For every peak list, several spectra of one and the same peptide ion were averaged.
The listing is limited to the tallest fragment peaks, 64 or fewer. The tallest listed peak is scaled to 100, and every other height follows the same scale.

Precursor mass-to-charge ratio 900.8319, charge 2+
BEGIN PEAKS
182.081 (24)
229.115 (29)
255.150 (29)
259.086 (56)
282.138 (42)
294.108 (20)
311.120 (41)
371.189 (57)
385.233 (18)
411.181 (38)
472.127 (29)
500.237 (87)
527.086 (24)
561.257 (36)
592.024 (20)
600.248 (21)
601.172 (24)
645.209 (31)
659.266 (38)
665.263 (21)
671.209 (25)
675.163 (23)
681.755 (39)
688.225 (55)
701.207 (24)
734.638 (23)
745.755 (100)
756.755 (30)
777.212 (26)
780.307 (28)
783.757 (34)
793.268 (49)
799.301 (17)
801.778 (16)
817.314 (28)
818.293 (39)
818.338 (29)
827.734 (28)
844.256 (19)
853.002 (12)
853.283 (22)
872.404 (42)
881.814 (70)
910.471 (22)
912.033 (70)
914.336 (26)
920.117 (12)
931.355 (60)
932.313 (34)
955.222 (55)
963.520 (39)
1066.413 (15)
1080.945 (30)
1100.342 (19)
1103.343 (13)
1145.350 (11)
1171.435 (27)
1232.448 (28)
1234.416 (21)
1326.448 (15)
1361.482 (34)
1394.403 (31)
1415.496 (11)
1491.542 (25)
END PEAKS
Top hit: EVAAEGGSDDGDEEEEY - almost certain
Modified residues: none | Formula: C71H101N17O38 | Calculated monoisotopic mass: 1799.6493 Da | Intensity explained: 20% | Bonds covered: 9 of 16
Fragment annotation:
BEGIN PEAKS
182.081 (24) [y1]
229.115 (29) [b2]
255.150 (29) [?]
259.086 (56) [?]
282.138 (42) [b3-18]
294.108 (20) [?]
311.120 (41) [y2]
371.189 (57) [b4]
385.233 (18) [?]
411.181 (38) [?]
472.127 (29) [?]
500.237 (87) [b5]
527.086 (24) [?]
561.257 (36) [?]
592.024 (20) [?]
600.248 (21) [?]
601.172 (24) [?]
645.209 (31) [?]
659.266 (38) [?]
665.263 (21) [?]
671.209 (25) [?]
675.163 (23) [?]
681.755 (39) [?]
688.225 (55) [?]
701.207 (24) [?]
734.638 (23) [?]
745.755 (100) [?]
756.755 (30) [?]
777.212 (26) [?]
780.307 (28) [?]
783.757 (34) [?]
793.268 (49) [?]
799.301 (17) [?]
801.778 (16) [?]
817.314 (28) [?]
818.293 (39) [?]
818.338 (29) [?]
827.734 (28) [?]
844.256 (19) [?]
853.002 (12) [?]
853.283 (22) [?]
872.404 (42) [?]
881.814 (70) [?]
910.471 (22) [?]
912.033 (70) [?]
914.336 (26) [?]
920.117 (12) [?]
931.355 (60) [b10]
932.313 (34) [?]
955.222 (55) [?]
963.520 (39) [?]
1066.413 (15) [?]
1080.945 (30) [?]
1100.342 (19) [y9]
1103.343 (13) [?]
1145.350 (11) [?]
1171.435 (27) [?]
1232.448 (28) [b13]
1234.416 (21) [?]
1326.448 (15) [?]
1361.482 (34) [b14]
1394.403 (31) [?]
1415.496 (11) [?]
1491.542 (25) [?]
END PEAKS

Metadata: Sample from Zea mays. Ions fragmented via CID.